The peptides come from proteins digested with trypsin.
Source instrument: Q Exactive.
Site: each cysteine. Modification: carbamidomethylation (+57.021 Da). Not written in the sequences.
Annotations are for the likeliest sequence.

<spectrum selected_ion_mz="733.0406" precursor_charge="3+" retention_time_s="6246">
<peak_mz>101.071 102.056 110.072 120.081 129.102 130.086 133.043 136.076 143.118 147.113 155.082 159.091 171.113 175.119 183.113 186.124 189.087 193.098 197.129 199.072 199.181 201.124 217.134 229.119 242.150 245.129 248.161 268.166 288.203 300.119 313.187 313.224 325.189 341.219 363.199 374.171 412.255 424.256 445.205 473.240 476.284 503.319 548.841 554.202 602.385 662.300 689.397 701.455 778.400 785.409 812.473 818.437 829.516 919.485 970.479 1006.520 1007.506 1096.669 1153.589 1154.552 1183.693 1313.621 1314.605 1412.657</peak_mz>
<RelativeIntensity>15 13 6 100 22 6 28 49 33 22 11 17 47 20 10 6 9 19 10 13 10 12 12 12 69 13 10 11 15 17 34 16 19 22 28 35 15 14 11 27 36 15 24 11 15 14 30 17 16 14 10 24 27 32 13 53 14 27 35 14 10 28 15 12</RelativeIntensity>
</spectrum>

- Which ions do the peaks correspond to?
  {"175.12": "y_1", "363.20": "y_3", "476.28": "y_4", "689.40": "y_6", "818.44": "y_7", "919.49": "y_8", "1006.52": "y_9", "1153.59": "y_10", "1313.62": "y_11", "171.11": "b_2", "242.15": "b_3", "341.22": "b_4", "412.26": "b_5", "143.12": "a_2", "313.22": "a_4", "183.11": "int. LS-H2O", "189.09": "int. ST", "201.12": "int. LS", "217.13": "int. PF-CO", "229.12": "int. EV", "245.13": "int. PF", "268.17": "int. VAP", "313.19": "int. AAVA", "374.17": "int. PFE", "445.21": "int. APFE", "473.24": "int. PFEV", "102.06": "imm E", "120.08": "imm F", "133.04": "imm C(cam)"}

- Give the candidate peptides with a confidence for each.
  VAAVAPFEVCFSTENVLSTR (0.99)

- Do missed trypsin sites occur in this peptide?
  No missed cleavages.

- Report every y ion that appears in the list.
  y1, y3, y4, y6, y7, y8, y9, y10 and y11.